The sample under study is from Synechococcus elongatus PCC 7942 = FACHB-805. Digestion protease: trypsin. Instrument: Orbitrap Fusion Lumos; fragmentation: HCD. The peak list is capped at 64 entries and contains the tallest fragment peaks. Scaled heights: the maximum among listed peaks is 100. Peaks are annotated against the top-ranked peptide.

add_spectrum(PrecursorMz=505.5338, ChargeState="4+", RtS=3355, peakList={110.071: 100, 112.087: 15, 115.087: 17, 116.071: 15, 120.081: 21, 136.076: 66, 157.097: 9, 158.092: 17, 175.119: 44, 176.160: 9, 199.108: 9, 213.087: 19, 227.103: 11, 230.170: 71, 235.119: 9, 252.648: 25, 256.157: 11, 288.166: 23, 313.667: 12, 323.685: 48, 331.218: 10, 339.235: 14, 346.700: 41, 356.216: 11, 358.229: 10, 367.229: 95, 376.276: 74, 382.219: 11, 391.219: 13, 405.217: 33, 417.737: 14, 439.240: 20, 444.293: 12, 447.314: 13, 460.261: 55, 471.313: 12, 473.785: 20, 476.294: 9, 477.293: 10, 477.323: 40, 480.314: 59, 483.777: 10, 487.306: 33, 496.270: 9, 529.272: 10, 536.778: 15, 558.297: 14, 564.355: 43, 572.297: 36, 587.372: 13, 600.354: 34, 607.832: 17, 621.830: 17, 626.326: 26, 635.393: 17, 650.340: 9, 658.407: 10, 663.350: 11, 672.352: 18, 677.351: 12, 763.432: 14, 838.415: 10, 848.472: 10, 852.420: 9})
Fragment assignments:
ion	m/z
y1	376.276
y2	447.314
b2	460.261
b7^2+	536.778
b8^2+	572.297
b9^2+	621.830
b10^2+	672.352
y4-H2O	587.372
y5-H2O	658.407
b10-H2O^2+	663.350
a1	331.218
Imm-R-NH3	112.087
intact tag	230.170
Ranking:
* (tmt)-ETTERPEAVTAGTAK(tmt), near certain, 99%
Molecular formula: C80[13C]8H149N21[15N]2O30 | Precursor error: +0.6 ppm | Matched intensity: 24% | Cleavages seen: 7 of 14 | Species: Synechococcus elongatus